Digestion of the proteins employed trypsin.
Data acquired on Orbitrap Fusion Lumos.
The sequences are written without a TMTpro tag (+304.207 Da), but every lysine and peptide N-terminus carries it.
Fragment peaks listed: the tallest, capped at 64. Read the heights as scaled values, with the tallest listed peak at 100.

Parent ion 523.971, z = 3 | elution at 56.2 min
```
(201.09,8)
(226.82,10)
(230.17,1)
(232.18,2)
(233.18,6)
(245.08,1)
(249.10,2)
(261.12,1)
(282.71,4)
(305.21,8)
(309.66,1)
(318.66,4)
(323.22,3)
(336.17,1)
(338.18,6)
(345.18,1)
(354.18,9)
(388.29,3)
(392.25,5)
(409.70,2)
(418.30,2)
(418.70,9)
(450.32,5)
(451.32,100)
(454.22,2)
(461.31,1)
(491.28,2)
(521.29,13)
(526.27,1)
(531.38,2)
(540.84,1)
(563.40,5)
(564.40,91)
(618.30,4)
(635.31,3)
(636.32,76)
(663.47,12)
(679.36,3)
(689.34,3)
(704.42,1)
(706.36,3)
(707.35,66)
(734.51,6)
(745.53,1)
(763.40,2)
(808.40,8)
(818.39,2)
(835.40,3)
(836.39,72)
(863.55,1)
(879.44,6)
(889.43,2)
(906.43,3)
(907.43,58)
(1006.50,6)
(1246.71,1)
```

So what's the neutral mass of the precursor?
Take the m/z, subtract 1.00728, multiply what remains by 3, and you get 1568.891 Da.

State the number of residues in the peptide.
9 amino acid residues.

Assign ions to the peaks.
[(451.32, "y1 +K"), (564.40, "y2 +L"), (282.71, "y2^2+"), (663.47, "y3 +V"), (734.51, "y4 +A"), (863.55, "y5 +E"), (392.25, "b1 +S"), (521.29, "b2 +E"), (636.32, "b3 +D"), (707.35, "b4 +A"), (836.39, "b5 +E"), (907.43, "b6 +A"), (1006.50, "b7 +V"), (618.30, "b3-H2O"), (689.34, "b4-H2O"), (818.39, "b5-H2O"), (889.43, "b6-H2O"), (679.36, "a4"), (808.40, "a5"), (879.44, "a6"), (201.09, "internal AE"), (245.08, "internal ED"), (305.21, "intact tag")]

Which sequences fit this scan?
SEDAEAVLK [99%]

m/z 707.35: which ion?
The ion b4 accounts for m/z 707.35: the first 4 residues (SEDA), charge 1+.